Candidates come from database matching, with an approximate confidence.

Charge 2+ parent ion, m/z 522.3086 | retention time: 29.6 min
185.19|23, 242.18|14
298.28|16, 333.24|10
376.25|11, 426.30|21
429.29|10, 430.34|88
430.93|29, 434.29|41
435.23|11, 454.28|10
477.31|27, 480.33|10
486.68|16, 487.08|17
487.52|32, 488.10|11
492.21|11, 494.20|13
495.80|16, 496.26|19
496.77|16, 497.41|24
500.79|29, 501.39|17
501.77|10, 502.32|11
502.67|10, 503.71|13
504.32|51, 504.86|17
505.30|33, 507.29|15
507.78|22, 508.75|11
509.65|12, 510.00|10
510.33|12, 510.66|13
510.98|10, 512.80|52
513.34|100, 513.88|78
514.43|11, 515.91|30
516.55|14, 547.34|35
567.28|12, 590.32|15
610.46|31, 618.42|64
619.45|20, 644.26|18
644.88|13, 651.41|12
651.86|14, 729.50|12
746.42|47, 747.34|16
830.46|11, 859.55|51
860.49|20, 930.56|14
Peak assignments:
333.24,y2
434.29,y3
547.34,y4
618.42,y5
746.42,y6
859.55,y7
430.34,y7^2
930.56,y8
185.19,b2
298.28,b3
426.30,b4
497.41,b5
610.46,b6
480.33,b5-NH3
513.34,prec-H2O^2
435.23,y3 M+1
619.45,y5 M+1
747.34,y6 M+1
860.49,y7 M+1
Peptide call: LALQALTE(cam)K
Match probability: 0.70
Other contenders: LALQALTEK(cam), probability 0.05
Too few site-determining ions to place the modification firmly.

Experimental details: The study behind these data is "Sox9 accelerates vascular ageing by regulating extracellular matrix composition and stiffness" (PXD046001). The sample originates from Homo sapiens. Recorded for this sample: strain: primary aortic vascular smooth muscle cells; material: decellularized extracellular matrix; genotype: Sox9 overexpression; treatment: EGFP-CMV-Sox9 adenovirus; cell state: young (early passage). Protein digestion was performed with trypsin. Measurements were performed with Orbitrap Fusion Lumos as the instrument. Low-resolution MS/MS; allow 0.5 m/z on fragment masses.